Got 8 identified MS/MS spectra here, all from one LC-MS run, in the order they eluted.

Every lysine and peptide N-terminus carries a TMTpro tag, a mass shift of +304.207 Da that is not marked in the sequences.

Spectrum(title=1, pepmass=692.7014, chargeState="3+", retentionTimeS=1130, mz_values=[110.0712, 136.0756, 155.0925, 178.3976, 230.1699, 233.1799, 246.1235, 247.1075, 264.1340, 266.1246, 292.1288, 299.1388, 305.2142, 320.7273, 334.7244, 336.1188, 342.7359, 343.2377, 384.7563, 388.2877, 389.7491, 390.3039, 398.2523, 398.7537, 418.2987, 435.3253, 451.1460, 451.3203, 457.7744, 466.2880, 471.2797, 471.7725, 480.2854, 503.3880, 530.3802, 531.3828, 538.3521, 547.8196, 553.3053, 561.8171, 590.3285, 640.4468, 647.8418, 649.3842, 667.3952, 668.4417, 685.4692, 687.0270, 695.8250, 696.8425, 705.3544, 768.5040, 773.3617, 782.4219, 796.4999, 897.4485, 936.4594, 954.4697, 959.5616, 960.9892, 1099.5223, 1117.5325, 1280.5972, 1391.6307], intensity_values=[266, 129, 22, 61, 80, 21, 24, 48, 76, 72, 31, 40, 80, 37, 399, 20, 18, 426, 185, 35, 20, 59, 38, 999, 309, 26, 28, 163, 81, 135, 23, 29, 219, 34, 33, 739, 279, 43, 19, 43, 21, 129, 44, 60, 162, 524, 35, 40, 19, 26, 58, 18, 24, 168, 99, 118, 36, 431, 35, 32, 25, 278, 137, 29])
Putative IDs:
#1 LLHQYYGDDESK - firm
Share of listed intensity explained: 82%; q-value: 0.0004
Fragment matches: 110.07 [imm(H)], 136.08 [imm(Y)], 264.13 [internal-QY-CO], 266.12 [internal-HQ], 292.13 [internal-QY], 305.21 [cleaved tag], 334.72 [b(3)²⁺], 336.12 [internal-YGD], 389.75 [b(4)-H2O²⁺], 390.30 [a(1)], 398.75 [b(4)²⁺], 418.30 [b(1)], 451.15 [internal-YGDD], 451.32 [y(1)], 471.28 [b(5)-H2O²⁺], 471.77 [b(5)-NH3²⁺], 480.29 [b(5)²⁺], 503.39 [a(2)], 531.38 [b(2)], 538.35 [y(2)], 553.31 [b(6)-NH3²⁺], 561.82 [b(6)²⁺], 590.33 [b(7)²⁺], 640.45 [a(3)], 647.84 [b(8)²⁺], 649.38 [y(3)-H2O], 667.40 [y(3)], 668.44 [b(3)], 687.03 [p-NH3³⁺], 695.83 [y(9)-H2O²⁺], 696.84 [b(9)-NH3²⁺], 705.35 [b(9)²⁺], 768.50 [a(4)], 773.36 [y(10)²⁺], 782.42 [y(4)], 796.50 [b(4)], 897.45 [y(5)], 936.46 [y(6)-H2O], 954.47 [y(6)], 959.56 [b(5)], 1099.52 [y(7)-H2O], 1117.53 [y(7)], 1280.60 [y(8)], 1391.63 [y(9)-NH3]

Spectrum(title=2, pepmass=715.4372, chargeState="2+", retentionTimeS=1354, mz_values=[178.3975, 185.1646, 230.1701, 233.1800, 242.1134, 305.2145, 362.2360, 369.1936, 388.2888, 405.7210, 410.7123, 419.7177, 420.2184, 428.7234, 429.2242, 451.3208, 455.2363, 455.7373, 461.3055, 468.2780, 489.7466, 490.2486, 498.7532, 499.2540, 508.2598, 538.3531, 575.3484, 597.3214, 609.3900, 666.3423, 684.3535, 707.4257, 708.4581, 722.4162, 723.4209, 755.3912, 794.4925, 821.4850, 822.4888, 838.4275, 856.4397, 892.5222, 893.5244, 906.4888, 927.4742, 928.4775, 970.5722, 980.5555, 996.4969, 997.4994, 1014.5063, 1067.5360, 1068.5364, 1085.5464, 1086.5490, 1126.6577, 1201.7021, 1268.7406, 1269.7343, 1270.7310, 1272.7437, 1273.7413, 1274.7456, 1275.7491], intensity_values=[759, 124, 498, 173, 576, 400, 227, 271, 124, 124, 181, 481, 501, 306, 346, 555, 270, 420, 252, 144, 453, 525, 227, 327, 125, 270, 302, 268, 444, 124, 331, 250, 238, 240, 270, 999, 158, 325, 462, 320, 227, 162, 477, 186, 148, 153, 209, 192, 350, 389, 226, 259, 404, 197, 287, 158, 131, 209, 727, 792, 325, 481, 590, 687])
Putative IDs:
#1 GVNFVASK - good
Share of listed intensity explained: 16%; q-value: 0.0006
Fragment matches: 305.21 [cleaved tag], 362.24 [b(1)], 451.32 [y(1)], 461.31 [b(2)], 538.35 [y(2)], 575.35 [b(3)], 609.39 [y(3)], 708.46 [y(4)], 722.42 [b(4)], 821.49 [b(5)], 892.52 [b(6)]

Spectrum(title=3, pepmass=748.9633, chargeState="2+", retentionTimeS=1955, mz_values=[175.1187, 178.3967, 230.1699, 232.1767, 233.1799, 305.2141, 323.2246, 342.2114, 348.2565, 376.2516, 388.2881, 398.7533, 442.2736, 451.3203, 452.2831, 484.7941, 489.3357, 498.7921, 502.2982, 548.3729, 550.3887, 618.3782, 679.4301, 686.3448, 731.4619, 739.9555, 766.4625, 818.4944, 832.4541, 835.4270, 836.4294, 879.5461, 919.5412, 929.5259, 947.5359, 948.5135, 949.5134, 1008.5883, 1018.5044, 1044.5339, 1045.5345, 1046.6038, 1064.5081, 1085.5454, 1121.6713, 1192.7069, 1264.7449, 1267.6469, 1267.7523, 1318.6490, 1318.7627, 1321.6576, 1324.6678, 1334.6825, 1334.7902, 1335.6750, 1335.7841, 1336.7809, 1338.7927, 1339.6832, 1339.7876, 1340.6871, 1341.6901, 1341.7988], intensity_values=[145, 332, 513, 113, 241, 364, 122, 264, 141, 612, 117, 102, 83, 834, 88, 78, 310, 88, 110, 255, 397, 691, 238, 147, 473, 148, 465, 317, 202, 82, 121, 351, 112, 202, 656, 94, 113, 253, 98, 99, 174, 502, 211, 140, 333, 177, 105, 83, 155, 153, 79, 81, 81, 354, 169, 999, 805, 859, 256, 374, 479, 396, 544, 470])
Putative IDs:
#1 ALELSEVK - firm
Share of listed intensity explained: 41%; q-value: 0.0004
Fragment matches: 305.21 [cleaved tag], 348.26 [a(1)], 376.25 [b(1)], 451.32 [y(1)], 489.34 [b(2)], 550.39 [y(2)], 618.38 [b(3)], 679.43 [y(3)], 731.46 [b(4)], 739.96 [p-H2O²⁺], 766.46 [y(4)], 818.49 [b(5)], 879.55 [y(5)], 919.54 [a(6)], 929.53 [b(6)-H2O], 947.54 [b(6)], 1008.59 [y(6)], 1046.60 [b(7)], 1121.67 [y(7)]

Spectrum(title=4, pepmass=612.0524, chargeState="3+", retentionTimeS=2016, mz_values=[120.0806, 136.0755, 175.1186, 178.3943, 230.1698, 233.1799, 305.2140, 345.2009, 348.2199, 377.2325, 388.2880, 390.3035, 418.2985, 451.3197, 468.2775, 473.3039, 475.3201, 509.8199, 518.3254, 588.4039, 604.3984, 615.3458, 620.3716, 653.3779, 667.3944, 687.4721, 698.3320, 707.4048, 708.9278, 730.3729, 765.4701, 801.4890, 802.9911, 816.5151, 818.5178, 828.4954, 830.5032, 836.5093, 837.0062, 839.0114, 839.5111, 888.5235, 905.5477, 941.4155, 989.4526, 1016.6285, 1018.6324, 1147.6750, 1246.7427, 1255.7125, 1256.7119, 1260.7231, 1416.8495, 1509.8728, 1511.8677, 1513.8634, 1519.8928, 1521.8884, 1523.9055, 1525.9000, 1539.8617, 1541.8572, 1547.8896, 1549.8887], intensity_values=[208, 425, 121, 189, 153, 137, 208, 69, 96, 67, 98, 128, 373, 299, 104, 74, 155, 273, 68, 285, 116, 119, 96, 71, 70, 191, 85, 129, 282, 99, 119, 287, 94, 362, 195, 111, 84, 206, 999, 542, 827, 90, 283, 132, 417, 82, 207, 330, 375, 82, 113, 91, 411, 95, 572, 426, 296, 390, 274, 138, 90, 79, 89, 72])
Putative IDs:
#1 IGIVEISPKGGR - firm
Share of listed intensity explained: 34%; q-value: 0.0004
Fragment matches: 175.12 [y(1)], 305.21 [cleaved tag], 390.30 [a(1)], 418.30 [b(1)], 475.32 [b(2)], 509.82 [y(7)²⁺], 588.40 [b(3)], 687.47 [b(4)], 708.93 [y(11)²⁺], 801.49 [y(5)-NH3], 816.52 [b(5)], 818.52 [y(5)], 888.52 [y(6)-NH3], 905.55 [y(6)], 1016.63 [b(7)], 1018.63 [y(7)], 1147.68 [y(8)], 1246.74 [y(9)], 1416.85 [y(11)]

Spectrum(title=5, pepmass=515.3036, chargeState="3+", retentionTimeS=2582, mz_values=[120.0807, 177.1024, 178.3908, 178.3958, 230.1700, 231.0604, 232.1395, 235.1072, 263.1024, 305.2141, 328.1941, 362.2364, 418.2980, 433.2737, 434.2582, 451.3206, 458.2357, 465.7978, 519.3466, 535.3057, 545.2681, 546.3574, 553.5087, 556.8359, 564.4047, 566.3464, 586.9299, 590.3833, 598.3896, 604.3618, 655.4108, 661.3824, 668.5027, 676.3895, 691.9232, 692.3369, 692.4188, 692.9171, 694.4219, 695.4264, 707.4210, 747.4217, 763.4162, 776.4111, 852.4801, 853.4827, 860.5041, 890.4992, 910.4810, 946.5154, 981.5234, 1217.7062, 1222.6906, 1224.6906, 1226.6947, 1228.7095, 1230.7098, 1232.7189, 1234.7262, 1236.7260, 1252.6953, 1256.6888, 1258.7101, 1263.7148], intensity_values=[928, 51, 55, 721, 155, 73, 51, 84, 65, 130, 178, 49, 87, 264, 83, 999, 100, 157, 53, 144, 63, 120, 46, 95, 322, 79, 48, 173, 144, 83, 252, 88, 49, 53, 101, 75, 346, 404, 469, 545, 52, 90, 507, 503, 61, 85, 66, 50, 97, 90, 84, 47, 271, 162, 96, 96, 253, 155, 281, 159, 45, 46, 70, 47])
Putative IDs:
#1 GALDDLGFK - firm
Share of listed intensity explained: 32%; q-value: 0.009
Fragment matches: 120.08 [imm(F)], 305.21 [cleaved tag], 362.24 [b(1)], 433.27 [b(2)], 451.32 [y(1)], 546.36 [b(3)], 598.39 [y(2)], 655.41 [y(3)], 661.38 [b(4)], 776.41 [b(5)], 946.52 [b(7)], 981.52 [y(6)-NH3]

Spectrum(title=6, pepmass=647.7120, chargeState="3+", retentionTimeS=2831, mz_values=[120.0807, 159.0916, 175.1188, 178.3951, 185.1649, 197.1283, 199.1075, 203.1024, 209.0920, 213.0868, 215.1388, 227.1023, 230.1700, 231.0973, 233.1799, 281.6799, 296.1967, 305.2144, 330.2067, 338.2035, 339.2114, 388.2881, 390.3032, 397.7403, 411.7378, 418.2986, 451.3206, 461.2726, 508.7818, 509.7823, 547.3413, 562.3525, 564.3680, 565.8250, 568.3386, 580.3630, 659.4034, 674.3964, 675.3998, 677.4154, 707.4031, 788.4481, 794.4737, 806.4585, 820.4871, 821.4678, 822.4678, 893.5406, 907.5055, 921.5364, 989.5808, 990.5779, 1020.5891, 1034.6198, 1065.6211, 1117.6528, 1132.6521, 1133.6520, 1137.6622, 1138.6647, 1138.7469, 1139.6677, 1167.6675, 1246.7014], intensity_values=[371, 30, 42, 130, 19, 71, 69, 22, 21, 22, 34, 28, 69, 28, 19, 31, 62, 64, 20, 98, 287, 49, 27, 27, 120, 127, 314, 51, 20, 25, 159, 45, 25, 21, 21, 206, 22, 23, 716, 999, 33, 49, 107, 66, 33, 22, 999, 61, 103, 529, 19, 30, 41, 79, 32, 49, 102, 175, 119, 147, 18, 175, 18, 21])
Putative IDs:
#1 IEQFVITEPEK - firm
Share of listed intensity explained: 77%; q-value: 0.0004
Fragment matches: 120.08 [imm(F)], 197.13 [internal-IT-H2O], 199.11 [internal-EP-CO], 203.10 [internal-TE-CO], 209.09 [internal-EP-H2O], 213.09 [internal-TE-H2O], 215.14 [internal-IT], 227.10 [internal-EP], 231.10 [internal-TE], 281.68 [y(2)-H2O²⁺], 305.21 [cleaved tag], 330.21 [y(3)-H2O²⁺], 339.21 [y(3)²⁺], 390.30 [a(1)], 418.30 [b(1)], 451.32 [y(1)], 461.27 [internal-FVIT], 547.34 [b(2)], 562.35 [y(2)-H2O], 580.36 [y(2)], 659.40 [y(3)-H2O], 675.40 [b(3)], 677.42 [y(3)], 788.45 [y(4)-H2O], 794.47 [a(4)], 806.46 [y(4)], 822.47 [b(4)], 893.54 [a(5)], 907.51 [y(5)], 921.54 [b(5)], 1020.59 [y(6)], 1034.62 [b(6)], 1117.65 [b(7)-H2O], 1246.70 [b(8)-H2O]

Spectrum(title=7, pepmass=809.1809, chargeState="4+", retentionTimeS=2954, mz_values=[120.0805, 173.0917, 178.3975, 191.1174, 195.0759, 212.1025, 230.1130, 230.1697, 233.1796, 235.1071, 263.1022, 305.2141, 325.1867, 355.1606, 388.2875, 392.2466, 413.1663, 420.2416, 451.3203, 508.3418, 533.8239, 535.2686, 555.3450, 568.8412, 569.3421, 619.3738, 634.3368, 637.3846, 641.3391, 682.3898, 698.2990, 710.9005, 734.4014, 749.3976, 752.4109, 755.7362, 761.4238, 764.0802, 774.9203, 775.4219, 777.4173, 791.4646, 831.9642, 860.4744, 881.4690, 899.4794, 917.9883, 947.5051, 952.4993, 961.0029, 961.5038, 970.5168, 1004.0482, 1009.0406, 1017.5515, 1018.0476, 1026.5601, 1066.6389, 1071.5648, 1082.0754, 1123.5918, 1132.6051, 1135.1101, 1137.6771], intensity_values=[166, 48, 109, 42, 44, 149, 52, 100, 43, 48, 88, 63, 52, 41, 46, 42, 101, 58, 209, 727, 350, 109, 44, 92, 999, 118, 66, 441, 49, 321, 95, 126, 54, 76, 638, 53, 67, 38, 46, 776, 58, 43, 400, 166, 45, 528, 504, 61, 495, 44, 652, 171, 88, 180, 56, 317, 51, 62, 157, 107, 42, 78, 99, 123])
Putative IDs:
#1 DDVKAPEGELGDSLQTAFDEGK - firm
Share of listed intensity explained: 87%; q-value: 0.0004
Fragment matches: 120.08 [imm(F)], 173.09 [internal-TA], 212.10 [internal-QT-H2O], 230.11 [internal-QT], 235.11 [internal-FD-CO], 263.10 [internal-FD], 305.21 [cleaved tag], 355.16 [internal-APEG], 392.25 [a(1)], 413.17 [internal-PEGE], 420.24 [b(1)], 451.32 [y(1)], 508.34 [y(2)], 533.82 [b(4)²⁺], 535.27 [b(2)], 569.34 [b(5)²⁺], 619.37 [y(3)-H2O], 634.34 [b(3)], 637.38 [y(3)], 682.39 [b(7)²⁺], 710.90 [b(8)²⁺], 734.40 [y(4)-H2O], 752.41 [y(4)], 775.42 [b(9)²⁺], 831.96 [b(10)²⁺], 860.47 [b(11)²⁺], 881.47 [y(5)-H2O], 899.48 [y(5)], 917.99 [b(12)²⁺], 952.50 [y(6)-H2O], 961.50 [b(13)²⁺], 970.52 [y(6)], 1009.04 [b(14)-H2O²⁺], 1018.05 [b(14)²⁺], 1066.64 [b(4)], 1071.56 [y(7)], 1082.08 [b(15)²⁺], 1123.59 [b(16)-H2O²⁺], 1132.61 [b(16)²⁺], 1137.68 [b(5)]

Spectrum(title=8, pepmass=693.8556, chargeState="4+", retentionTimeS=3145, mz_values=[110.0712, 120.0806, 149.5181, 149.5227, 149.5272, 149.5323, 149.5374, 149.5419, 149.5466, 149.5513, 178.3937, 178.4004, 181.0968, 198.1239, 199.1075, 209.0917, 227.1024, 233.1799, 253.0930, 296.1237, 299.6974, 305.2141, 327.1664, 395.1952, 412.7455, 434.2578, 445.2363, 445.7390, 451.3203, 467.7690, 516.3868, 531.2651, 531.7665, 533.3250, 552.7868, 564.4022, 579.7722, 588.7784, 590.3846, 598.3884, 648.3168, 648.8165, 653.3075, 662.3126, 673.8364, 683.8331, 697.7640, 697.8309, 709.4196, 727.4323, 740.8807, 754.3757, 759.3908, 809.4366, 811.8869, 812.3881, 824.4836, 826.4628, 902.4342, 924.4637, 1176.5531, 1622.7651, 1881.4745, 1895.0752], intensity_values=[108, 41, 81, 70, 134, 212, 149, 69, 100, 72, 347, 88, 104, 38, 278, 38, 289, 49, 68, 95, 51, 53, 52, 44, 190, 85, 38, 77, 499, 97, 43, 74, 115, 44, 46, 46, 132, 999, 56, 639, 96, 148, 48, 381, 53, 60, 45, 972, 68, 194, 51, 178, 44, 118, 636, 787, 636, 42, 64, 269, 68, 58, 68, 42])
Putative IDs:
#1 EVFEDHDFAIDPTQPEFK - firm
Share of listed intensity explained: 75%; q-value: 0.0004
Fragment matches: 110.07 [imm(H)], 120.08 [imm(F)], 181.10 [internal-PT-H2O], 199.11 [internal-PT], 209.09 [internal-PE-H2O], 227.10 [internal-PE], 253.09 [internal-DH], 299.70 [y(2)²⁺], 305.21 [cleaved tag], 327.17 [internal-PTQ], 412.75 [y(4)²⁺], 434.26 [b(1)], 451.32 [y(1)], 467.77 [y(5)-H2O²⁺], 531.27 [b(6)²⁺], 533.33 [b(2)], 579.77 [b(7)-H2O²⁺], 588.78 [b(7)²⁺], 598.39 [y(2)], 653.31 [b(8)-H2O²⁺], 662.31 [b(8)²⁺], 697.83 [b(9)²⁺], 709.42 [y(3)-H2O], 727.43 [y(3)], 754.38 [b(10)²⁺], 809.44 [b(4)], 811.89 [b(11)²⁺], 812.39 [b(11)²⁺ isotope], 824.48 [y(4)], 924.46 [b(5)], 1176.55 [b(7)], 1622.77 [b(11)]

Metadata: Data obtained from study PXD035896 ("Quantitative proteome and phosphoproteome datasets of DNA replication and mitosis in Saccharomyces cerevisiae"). The sample under study is from Saccharomyces cerevisiae. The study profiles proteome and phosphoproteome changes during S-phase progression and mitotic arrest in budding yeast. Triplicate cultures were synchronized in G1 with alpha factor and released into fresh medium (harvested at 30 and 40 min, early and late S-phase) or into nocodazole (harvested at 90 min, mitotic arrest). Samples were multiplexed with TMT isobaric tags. Recorded for this sample: strain: W303; material: cells; genotype: wild type; medium: YEPD (yeast extract, peptone, glucose); method: TMT isobaric labelling. The protein sample was treated with trypsin for digestion. Fragmentation: HCD.